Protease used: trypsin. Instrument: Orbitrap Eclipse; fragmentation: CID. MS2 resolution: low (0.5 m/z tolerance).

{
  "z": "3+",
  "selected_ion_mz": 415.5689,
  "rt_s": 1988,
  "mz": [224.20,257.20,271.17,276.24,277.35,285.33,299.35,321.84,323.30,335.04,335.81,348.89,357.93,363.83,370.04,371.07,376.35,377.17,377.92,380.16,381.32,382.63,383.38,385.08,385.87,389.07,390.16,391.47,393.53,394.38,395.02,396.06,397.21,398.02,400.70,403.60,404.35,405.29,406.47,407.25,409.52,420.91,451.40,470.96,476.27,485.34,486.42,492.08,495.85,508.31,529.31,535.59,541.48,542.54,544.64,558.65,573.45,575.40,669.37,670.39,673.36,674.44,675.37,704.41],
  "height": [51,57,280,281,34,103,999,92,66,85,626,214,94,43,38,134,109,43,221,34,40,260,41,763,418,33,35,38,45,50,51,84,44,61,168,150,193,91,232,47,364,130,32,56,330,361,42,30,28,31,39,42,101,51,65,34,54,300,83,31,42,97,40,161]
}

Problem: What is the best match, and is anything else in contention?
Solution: (+304.21)-VHEVAETR 99%

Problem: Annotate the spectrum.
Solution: b2++ at 271.17; y2 at 276.24; b3++ at 335.81; a1 or b4-H2O++ at 376.35; b4++ at 385.08; b1 at 404.35; y3 at 405.29; b5++ at 420.91; y4 at 476.27; b6++ at 485.34; b2 at 541.48; y5 at 575.40; y6 at 704.41

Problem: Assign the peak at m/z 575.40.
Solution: That's y5 at m/z 575.40, in other words the last 5 residues (VAETR), charge 1+.

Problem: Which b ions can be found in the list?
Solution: b1, b2, b3, b4, b5 and b6.